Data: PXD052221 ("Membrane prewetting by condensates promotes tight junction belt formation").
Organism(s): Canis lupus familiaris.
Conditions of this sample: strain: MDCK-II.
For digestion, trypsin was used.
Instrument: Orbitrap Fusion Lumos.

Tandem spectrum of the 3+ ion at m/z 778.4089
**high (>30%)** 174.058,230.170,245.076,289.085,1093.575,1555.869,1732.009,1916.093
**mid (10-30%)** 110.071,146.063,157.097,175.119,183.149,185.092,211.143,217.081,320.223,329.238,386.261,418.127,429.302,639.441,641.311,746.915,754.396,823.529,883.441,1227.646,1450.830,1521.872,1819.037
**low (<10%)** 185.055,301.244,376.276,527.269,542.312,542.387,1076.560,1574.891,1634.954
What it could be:
#1 (ac)-MDEPSPLAK(tmt)PLELNQHSR (prob. 0.99)
Modified residues: acetylation on the N-terminus and a TMT 6/10/11-plex tag on K9
Matched intensity: 82%
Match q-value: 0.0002
Protein match: Acetyl-CoA carboxylase 1 (ACACA, A0A8C0RX08)
Protein's organism: Canis lupus
Precursor neutral mass: 2332.205 Da
Residues whose order the peaks leave open: P10-L11, Q15-S17
Peak annotations: 175.119 y1; 527.269 y4; 641.311 y5; 754.396 y6; 883.441 y7; 1093.575 y9; 1450.830 y10; 1521.872 y11; 1634.954 y12; 1732.009 y13; 1819.037 y14; 1916.093 y15; 174.058 b1; 289.085 b2; 418.127 b3; 146.063 a1; 157.097 PS-CO internal; 183.149 PL-CO internal; 185.092 PS internal; 211.143 PL internal; 217.081 DE-CO internal; 245.076 DE internal; 429.302 AK(tmt) internal; 542.387 LAK(tmt) internal; 639.441 PLAK(tmt) internal; 823.529 PSPLAK(tmt) internal; 110.071 Imm-H; 230.170 whole tag